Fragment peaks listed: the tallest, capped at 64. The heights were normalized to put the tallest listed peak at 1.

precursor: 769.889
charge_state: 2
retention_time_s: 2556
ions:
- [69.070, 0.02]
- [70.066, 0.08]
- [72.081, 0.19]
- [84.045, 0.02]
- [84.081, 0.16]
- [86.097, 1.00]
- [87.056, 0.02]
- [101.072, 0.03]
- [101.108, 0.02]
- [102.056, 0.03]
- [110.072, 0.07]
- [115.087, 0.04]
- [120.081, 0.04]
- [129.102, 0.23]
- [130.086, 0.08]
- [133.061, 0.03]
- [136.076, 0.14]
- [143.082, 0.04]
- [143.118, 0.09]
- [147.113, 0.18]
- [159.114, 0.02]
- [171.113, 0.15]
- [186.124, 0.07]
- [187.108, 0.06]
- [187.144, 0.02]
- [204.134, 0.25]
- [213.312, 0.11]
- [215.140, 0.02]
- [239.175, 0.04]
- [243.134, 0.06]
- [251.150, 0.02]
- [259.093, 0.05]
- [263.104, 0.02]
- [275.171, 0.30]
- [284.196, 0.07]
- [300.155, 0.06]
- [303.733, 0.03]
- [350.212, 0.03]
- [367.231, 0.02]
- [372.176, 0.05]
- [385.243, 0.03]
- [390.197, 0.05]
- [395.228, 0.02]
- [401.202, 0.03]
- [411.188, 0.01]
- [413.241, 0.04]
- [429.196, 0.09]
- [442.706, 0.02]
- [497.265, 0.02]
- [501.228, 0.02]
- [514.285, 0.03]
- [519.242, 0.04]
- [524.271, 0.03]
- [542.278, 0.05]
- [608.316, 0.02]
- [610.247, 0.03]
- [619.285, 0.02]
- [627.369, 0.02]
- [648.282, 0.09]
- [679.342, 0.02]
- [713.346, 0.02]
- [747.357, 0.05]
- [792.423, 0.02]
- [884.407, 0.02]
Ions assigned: y1 +K = 147.113, y2 +G = 204.134, y3 +A = 275.171, y4 +D = 390.197, y5 +E = 519.242, y6 +E = 648.282, y7 +V = 747.357, y8 +H = 884.407, y8++ = 442.706, y13++ = 713.346, b2 +IG = 171.113, b3 +I = 284.196, b4 +E = 413.241, b5 +E = 542.278, b7 +LH = 792.423, y1-H2O = 129.102, y1-NH3 = 130.086, y2-H2O = 186.124, y2-NH3 = 187.108, y5-H2O = 501.228, y11-H2O++ = 619.285, b4-H2O = 395.228, b5-H2O = 524.271, a2 = 143.118, a4 = 385.243, a5 = 514.285, int(IE-CO) = 215.140, int(IE) = 243.134, int(LH) = 251.150, int(EE) = 259.093, int(GIE) = 300.155, int(IEE) = 372.176, int(GIEE) = 429.196, immonium V = 72.081, immonium E-H2O = 84.045, immonium K-NH3 = 84.081, immonium L/I = 86.097, immonium K = 101.108, immonium E = 102.056, immonium H = 110.072
Proposed peptide: IGIEELHVEEDAGK (secure)
Elemental formula: C66H107N17O25
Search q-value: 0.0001
Measured neutral mass: 1537.763 Da

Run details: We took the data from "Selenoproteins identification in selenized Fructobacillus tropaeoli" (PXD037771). The origin of the sample is Fructobacillus tropaeoli. Experimental condition: strain: CRL 2034; material: cell-free extract; medium: MRSf; time: 24 h growth; extract: size-exclusion chromatography selenium peak fraction, trypsin digest. enzyme=trypsin. The peptide ions were fragmented by HCD; the mass spectrometer was Q Exactive HF.